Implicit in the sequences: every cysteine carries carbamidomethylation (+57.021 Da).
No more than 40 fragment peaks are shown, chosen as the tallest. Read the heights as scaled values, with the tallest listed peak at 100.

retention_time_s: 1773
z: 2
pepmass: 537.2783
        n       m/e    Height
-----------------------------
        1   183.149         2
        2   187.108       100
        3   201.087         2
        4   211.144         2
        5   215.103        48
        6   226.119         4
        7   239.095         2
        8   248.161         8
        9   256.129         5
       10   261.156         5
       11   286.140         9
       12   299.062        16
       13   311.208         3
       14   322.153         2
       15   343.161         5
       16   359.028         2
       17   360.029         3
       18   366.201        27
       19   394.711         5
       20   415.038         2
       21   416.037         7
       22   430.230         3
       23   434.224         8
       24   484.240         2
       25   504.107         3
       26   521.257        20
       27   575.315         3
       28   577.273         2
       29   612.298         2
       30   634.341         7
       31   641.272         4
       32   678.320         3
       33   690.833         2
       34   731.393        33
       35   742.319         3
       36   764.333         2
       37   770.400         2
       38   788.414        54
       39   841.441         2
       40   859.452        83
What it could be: {"DVAGPLSGETK": 0.99}
Mods: none
Elemental formula: C45H76N12O18
Calculated monoisotopic mass: 1072.5401 Da
Share of listed intensity explained: 85%
Backbone bonds with an ion: 7 of 10
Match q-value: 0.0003
Observed mass: 1072.542 Da
Order taken from the database: D1-V2, G8-E9, T10-K11
Fragment assignments:
- 187.108: a2
- 859.452: y9
- 788.414: y8
- 215.103: b2
- 731.393: y7
- 366.201: y7^2
- 521.257: y5
- 286.140: b3
- 434.224: y4
- 248.161: y2
- 634.341: y6
- 343.161: b4
- 394.711: y8^2
- 226.119: internal AGP
- 430.230: y9^2
- 841.441: y9-H2O
- 484.240: internal PLSGE
- 183.149: internal PL-CO
- 770.400: y8-H2O
- 211.144: internal PL

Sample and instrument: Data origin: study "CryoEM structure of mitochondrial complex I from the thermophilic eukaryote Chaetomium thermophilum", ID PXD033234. Species sampled: Thermochaetoides thermophila. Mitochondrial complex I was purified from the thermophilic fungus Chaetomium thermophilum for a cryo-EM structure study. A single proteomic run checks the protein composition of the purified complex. Sample details: material: purified mitochondrial complex I. The proteins were cleaved with trypsin. Fragmentation by HCD; spectra measured on Orbitrap Fusion Lumos.